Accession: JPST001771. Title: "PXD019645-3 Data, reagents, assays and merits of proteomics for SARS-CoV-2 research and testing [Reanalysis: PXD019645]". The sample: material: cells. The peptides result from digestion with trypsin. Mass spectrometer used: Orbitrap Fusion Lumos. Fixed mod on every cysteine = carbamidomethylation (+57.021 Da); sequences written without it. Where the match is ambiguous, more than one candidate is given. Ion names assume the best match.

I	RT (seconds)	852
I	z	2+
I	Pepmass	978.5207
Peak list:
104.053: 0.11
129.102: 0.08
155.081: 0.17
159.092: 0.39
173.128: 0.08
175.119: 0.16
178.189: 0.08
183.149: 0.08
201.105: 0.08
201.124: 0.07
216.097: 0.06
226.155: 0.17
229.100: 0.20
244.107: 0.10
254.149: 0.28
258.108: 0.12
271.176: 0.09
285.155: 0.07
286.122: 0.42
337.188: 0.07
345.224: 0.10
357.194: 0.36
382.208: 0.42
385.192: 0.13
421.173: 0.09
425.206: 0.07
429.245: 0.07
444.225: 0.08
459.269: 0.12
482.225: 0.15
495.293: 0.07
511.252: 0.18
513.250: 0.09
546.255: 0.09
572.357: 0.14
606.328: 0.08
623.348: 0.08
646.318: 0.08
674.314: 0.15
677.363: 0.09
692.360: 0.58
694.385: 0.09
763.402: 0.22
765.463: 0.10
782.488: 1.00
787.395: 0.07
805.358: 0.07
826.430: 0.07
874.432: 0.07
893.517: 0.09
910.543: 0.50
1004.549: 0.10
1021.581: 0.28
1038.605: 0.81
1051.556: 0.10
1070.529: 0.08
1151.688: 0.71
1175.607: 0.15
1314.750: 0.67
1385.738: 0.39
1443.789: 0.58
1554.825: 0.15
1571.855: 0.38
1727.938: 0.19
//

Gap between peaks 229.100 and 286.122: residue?
Between the peaks lies a gap of 57.022, matching glycine (G), for which the residue mass is 57.021.

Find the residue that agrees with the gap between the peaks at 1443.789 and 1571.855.
The difference is 128.066, which corresponds to glutamine (Q), residue mass 128.059.

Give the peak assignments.
imm. M = 104.053; int PG = 155.081; y1 = 175.119; a2 = 201.105; b2 = 229.100; int PGV = 254.149; int QE = 258.108; y2-NH3 = 271.176; int GVQ = 285.155; b3 = 286.122; y3 = 345.224; a4 = 357.194; int PGVQ = 382.208; b4 = 385.192; int QEY = 421.173; y4 = 459.269; int PILNG = 495.293; int PGVQE = 511.252; b5 = 513.250; y5 = 572.357; int PGVQEY = 674.314; y7-NH3 = 765.463; y7 = 782.488; b7 = 805.358; y8-NH3 = 893.517; y8 = 910.543; y9-NH3 = 1021.581; y9 = 1038.605; y10 = 1151.688; y11 = 1314.750; y12 = 1443.789; y13-NH3 = 1554.825; y13 = 1571.855; y15 = 1727.938

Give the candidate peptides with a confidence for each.
MPGVQEYIQQPILNGLR
Estimated confidence: 0.99